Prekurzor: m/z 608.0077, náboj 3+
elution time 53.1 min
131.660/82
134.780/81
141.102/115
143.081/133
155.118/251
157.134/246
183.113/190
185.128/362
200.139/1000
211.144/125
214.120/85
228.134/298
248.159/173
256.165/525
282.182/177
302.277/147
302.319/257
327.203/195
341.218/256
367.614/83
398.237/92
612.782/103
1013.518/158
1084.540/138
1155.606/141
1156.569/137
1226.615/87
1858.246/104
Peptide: NLLAALAAASIDHLAETK - 0.90
Precursor mass error: +0.9 ppm | Intensity explained: 51% | Bonds covered: 6 of 17 | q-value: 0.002
Annotated peaks:
131.660/82 <?>
134.780/81 <?>
141.102/115 <?>
143.081/133 <?>
155.118/251 <?>
157.134/246 <?>
183.113/190 <?>
185.128/362 <?>
200.139/1000 <a2>
211.144/125 <?>
214.120/85 <int AAA>
228.134/298 <b2>
248.159/173 <y2>
256.165/525 <int LAA>
282.182/177 <?>
302.277/147 <?>
302.319/257 <?>
327.203/195 <int AALA>
341.218/256 <b3>
367.614/83 <?>
398.237/92 <?>
612.782/103 <?>
1013.518/158 <y9>
1084.540/138 <?>
1155.606/141 <y11>
1156.569/137 <?>
1226.615/87 <y12>
1858.246/104 <?>

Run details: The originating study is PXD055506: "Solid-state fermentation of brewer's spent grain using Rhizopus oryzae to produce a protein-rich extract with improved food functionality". The study's record names Hordeum vulgare and Rhizopus arrhizus. The proteins had been digested by trypsin. Which instrument and fragmentation? Q Exactive HF and HCD.